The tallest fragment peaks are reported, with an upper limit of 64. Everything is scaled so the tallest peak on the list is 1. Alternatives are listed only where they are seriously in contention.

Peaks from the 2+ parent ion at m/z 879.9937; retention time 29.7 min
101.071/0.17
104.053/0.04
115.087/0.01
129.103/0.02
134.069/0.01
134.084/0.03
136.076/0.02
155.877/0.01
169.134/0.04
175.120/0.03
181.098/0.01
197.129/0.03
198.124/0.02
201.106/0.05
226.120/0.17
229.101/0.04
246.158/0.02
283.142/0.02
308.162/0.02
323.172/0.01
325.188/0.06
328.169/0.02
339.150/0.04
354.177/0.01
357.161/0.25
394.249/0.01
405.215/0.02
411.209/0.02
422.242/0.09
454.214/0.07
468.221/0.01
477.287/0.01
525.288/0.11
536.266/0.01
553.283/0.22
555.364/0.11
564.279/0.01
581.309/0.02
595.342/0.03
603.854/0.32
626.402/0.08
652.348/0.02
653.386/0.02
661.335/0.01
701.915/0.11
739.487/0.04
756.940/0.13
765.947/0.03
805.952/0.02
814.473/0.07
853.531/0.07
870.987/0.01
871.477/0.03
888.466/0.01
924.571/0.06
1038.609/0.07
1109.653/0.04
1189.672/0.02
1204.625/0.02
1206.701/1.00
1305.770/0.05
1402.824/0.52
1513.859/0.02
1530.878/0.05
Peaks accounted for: y1 175.120, y2 246.158, y5 555.364, y6 626.402, y7 739.487, y8 853.531, y9 924.571, y10 1038.609, y11 1109.653, y12 1206.701, y12^2 603.854, y13 1305.770, y13^2 653.386, y14 1402.824, y14^2 701.915, y15 1530.878, y15^2 765.947, y16^2 814.473, b2 229.101, b3 357.161, b4 454.214, b5 553.283, b12 1204.625, y12-NH3 1189.672, y12-NH3^2 595.342, y15-NH3 1513.859, y16-NH3^2 805.952, b3-H2O 339.150, a2 201.106, a5 525.288, precursor-H2O^2 870.987, precursor-NH3^2 871.477, int PV-CO 169.134, int PV 197.129, int PQ-CO 198.124, int PQ 226.120, int PAN 283.142, int PQP 323.172, int QPV 325.188, int PANA 354.177, int PQPV 422.242, int PANAN 468.221, int PANANL 581.309, Q immonium 101.071, M immonium 104.053
Sequences that fit:
1. MPQPVPANANLAPLVAR, probability 99%
Mods: none; Theoretical neutral mass: 1757.9611 Da; Precursor mass error: +6.7 ppm; Matched intensity: 91%; Bonds covered: 14 of 16; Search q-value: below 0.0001; From protein: Large ribosomal subunit protein uL1 (rpl1, Q6M0L0); Protein's organism: Methanococcus maripaludis

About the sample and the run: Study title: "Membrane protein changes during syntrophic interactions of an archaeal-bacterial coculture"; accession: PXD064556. The study covers Nitratidesulfovibrio vulgaris str. Hildenborough and Methanococcus maripaludis S2. The sample: material: whole cells; medium: CCMA medium, anaerobic, 37 °C; time: stationary phase. Digestion of the proteins employed trypsin. Note that the data were acquired on Orbitrap Exploris 480 with HCD fragmentation.